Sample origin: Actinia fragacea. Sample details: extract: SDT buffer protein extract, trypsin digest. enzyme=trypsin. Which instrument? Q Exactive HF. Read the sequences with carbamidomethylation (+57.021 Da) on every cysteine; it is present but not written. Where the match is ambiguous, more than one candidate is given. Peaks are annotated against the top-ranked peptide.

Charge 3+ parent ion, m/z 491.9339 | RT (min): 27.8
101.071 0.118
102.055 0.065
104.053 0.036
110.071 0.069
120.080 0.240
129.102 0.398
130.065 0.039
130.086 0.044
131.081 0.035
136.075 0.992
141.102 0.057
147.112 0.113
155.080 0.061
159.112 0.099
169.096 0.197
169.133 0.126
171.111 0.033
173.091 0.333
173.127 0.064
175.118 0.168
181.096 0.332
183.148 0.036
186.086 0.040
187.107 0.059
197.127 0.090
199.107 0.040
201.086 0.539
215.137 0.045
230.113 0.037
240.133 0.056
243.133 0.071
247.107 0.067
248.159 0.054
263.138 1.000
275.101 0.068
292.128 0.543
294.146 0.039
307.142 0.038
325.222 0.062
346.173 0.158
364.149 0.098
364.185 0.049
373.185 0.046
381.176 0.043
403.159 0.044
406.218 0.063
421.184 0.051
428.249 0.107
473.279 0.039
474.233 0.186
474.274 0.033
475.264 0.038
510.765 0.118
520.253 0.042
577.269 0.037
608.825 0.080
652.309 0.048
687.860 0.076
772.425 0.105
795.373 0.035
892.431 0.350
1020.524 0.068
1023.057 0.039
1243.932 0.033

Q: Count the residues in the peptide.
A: Length: 13 residues.

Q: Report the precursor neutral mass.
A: M = (m/z − 1.00728) × 3 = 1472.780 Da.

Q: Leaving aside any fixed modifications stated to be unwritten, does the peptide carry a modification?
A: No.

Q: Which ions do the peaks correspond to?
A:
m/z 147.112: y1
m/z 307.142: y2
m/z 421.184: y3
m/z 520.253: y4
m/z 795.373: y6
m/z 892.431: y7
m/z 1020.524: y8
m/z 510.765: y8^2
m/z 608.825: y10^2
m/z 406.218: y10^3
m/z 687.860: y12^2
m/z 187.107: b2
m/z 129.102: y1-H2O
m/z 130.086: y1-NH3
m/z 169.096: b2-H2O
m/z 240.133: b3-H2O
m/z 159.112: a2
m/z 101.071: imm Q
m/z 120.080: imm F

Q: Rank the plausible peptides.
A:
* VSAPVKPFQVNCK (very high)